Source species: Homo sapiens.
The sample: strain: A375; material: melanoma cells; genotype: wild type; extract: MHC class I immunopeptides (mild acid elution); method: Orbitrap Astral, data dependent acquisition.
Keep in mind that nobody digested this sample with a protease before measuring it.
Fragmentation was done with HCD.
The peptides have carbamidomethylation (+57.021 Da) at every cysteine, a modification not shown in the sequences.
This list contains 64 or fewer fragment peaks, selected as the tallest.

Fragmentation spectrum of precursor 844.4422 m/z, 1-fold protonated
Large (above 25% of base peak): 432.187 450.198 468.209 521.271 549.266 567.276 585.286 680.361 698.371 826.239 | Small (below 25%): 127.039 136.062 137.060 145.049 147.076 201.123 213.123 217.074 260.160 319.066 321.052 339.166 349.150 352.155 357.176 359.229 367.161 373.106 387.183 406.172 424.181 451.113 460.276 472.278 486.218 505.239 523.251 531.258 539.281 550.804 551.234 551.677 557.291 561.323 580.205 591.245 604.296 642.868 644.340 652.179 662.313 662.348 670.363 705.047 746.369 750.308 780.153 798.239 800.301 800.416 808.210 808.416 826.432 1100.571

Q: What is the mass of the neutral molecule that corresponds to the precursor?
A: 843.435 Da [(m/z − 1.00728) × 1].

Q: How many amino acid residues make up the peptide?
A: Residues: 8.

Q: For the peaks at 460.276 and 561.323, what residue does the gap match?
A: The peaks are 101.047 apart, matching threonine (T) with residue mass 101.048.

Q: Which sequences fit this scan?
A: EPGTTVLQ (probable)

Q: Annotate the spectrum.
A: 147.076: y1, 260.160: y2, 357.176: PGTT internal, 359.229: y3, 367.161: b4-H2O, 460.276: y4, 468.209: b5-H2O, 486.218: b5, 557.291: a6, 561.323: y5, 567.276: b6-H2O, 585.286: b6, 680.361: b7-H2O, 698.371: b7, 826.432: prec-H2O

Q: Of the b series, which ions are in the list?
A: b5, b6 and b7.